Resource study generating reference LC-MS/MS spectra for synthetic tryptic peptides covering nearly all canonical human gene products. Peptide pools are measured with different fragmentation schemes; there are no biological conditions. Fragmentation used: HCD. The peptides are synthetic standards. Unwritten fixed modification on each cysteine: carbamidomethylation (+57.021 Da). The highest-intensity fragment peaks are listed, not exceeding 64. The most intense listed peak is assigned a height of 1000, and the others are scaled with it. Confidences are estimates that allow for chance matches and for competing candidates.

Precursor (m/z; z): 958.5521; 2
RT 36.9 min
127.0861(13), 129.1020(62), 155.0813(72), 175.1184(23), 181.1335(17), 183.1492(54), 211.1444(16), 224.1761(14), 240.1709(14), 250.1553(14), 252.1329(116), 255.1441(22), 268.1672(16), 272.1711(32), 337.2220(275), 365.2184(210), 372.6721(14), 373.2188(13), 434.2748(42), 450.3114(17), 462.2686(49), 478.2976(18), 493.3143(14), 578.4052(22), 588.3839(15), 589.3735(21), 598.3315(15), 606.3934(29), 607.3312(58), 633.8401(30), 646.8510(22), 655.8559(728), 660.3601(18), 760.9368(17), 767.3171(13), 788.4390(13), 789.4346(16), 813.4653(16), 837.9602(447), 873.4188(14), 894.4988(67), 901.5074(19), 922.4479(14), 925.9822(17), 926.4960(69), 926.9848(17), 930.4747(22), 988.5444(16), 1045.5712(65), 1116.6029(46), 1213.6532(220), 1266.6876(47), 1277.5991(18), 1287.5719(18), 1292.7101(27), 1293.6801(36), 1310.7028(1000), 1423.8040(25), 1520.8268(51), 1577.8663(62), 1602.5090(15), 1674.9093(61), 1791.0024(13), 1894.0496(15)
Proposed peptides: {"KLPGPLPPAGSLQTSVTPR": 0.99}
PTMs: none; Elemental formula: C86H146N24O25; Precursor mass error: +0.3 ppm; Intensity explained: 82%; Measured neutral mass: 1915.090 Da
What each peak is:
127.0861  internal PG-CO
155.0813  internal PG
175.1184  y1
183.1492  internal LP-CO
211.1444  internal LP
224.1761  b2-H2O
252.1329  internal PGP
255.1441  y2-NH3
268.1672  internal LPG
272.1711  y2
365.2184  internal LPGP
373.2188  y3
462.2686  internal PGPLP
493.3143  b5
578.4052  a6
588.3839  b6-H2O
589.3735  b6-NH3
598.3315  y12-H2O++
606.3934  b6
607.3312  y12++
646.8510  y13-H2O++
655.8559  y13++
660.3601  y6
760.9368  y15++
788.4390  y7
789.4346  y16++
837.9602  y17++
894.4988  y18++
901.5074  y8
988.5444  y9
1045.5712  y10
1116.6029  y11
1213.6532  y12
1292.7101  y13-H2O
1293.6801  y13-NH3
1310.7028  y13
1423.8040  y14
1520.8268  y15
1577.8663  y16
1674.9093  y17